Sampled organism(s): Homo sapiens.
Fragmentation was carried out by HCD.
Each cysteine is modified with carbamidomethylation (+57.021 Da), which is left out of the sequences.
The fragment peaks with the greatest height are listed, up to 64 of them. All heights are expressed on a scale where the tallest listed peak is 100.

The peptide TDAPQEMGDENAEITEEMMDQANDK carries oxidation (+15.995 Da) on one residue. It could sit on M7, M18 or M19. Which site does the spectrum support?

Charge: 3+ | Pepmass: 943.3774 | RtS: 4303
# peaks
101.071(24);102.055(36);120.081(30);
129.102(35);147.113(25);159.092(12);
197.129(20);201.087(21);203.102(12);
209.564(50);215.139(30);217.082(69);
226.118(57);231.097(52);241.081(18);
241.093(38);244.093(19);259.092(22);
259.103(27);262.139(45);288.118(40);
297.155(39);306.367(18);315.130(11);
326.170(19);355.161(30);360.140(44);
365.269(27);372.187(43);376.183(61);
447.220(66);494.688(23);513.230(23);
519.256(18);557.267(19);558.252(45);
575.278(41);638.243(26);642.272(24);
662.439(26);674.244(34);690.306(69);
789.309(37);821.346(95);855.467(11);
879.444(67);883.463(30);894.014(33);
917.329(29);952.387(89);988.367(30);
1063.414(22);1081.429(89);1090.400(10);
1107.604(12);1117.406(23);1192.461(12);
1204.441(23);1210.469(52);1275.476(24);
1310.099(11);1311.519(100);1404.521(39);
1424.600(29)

M7 is the modified position, so the peptide reads TDAPQEM[Oxidation]GDENAEITEEMMDQANDK. The modification must be on M7, not on M18, to fit y8 at 952.387, y9 at 1081.429 and y11 at 1311.519. Supporting ion data: y7 at 821.346, y8 at 952.387 and y11 at 1311.519. Fit: M7, not M19.

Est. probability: 0.99
Annotation:
147.113	y1
262.139	y2
376.183	y3
447.220	y4
575.278	y5
690.306	y6
821.346	y7
952.387	y8
1081.429	y9
1210.469	y10
1311.519	y11
1424.600	y12
217.082	b2
288.118	b3
513.230	b5
642.272	b6
789.309	b7
1090.400	b10
1204.441	b11
1275.476	b12
1404.521	b13
129.102	y1-H2O
557.267	y5-H2O
558.252	y5-NH3
1063.414	y9-H2O
1192.461	y10-H2O
197.129	int(IT-H2O)
201.087	int(AE)
203.102	int(TE-CO)
215.139	int(IT)
226.118	int(PQ)
231.097	int(TE)
241.081	int(EE-H2O)
244.093	int(EN)
259.092	int(EE)
297.155	int(APQ)
315.130	int(ENA)
355.161	int(PQE)
360.140	int(TEE)
674.244	int(PQEM[Oxidation]GD)
101.071	imm Q
102.055	imm E